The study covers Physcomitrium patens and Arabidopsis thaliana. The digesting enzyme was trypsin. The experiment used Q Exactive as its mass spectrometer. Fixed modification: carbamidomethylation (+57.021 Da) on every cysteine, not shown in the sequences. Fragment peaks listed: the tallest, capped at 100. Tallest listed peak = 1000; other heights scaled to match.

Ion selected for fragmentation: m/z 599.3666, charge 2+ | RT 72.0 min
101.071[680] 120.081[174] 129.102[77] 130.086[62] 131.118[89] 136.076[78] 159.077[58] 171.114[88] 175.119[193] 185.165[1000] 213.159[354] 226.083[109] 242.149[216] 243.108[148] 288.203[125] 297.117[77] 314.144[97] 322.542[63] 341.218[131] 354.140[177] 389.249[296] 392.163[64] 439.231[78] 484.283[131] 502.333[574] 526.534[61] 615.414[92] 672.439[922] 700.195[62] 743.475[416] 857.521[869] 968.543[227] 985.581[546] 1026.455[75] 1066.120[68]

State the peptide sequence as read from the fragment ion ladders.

With a charge of 2+, the precursor at m/z 599.3666 amounts to 1196.719 Da as a neutral molecule.

y-ion ladder, read starting at the C-terminus, from H2O plus a proton (19.018):
y1 175.119: +156.101 = R
y2 288.203: +113.084 = L/I
y3 389.249: +101.046 = T
y4 502.333: +113.084 = L/I
y5 615.414: +113.081 = L/I
y6 672.439: +57.025 = G
y7 743.475: +71.036 = A
y8 857.521: +114.046 = N
y9 985.581: +128.060 = Q
How far from the last y ion to MH+? 212.14 = possibly L/I + V (order not shown)

Starting from a proton (1.007), the b series reads from the N-terminus:
b2 213.159: +212.152 = possibly L/I + V (order not shown)
b3 341.218: +128.059 = Q

Sequence with mass gaps: {212.152}QNAGLLTLR. Each L may be isoleucine.

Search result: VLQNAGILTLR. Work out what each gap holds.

212.152 Da is VL, whose residues add up to 212.152.
The peptide's calculated mass is 1196.724 Da.

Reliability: 0.99
Peaks accounted for:
* 175.119 = y1
* 288.203 = y2
* 389.249 = y3
* 502.333 = y4
* 615.414 = y5
* 672.439 = y6
* 743.475 = y7
* 857.521 = y8
* 985.581 = y9
* 213.159 = b2
* 341.218 = b3
* 968.543 = y9-NH3
* 484.283 = y9-H2O²⁺
* 185.165 = a2
* 171.114 = int(GI)
* 242.149 = int(LQ)
* 243.108 = int(QN)
* 314.144 = int(QNA)
* 101.071 = imm. Q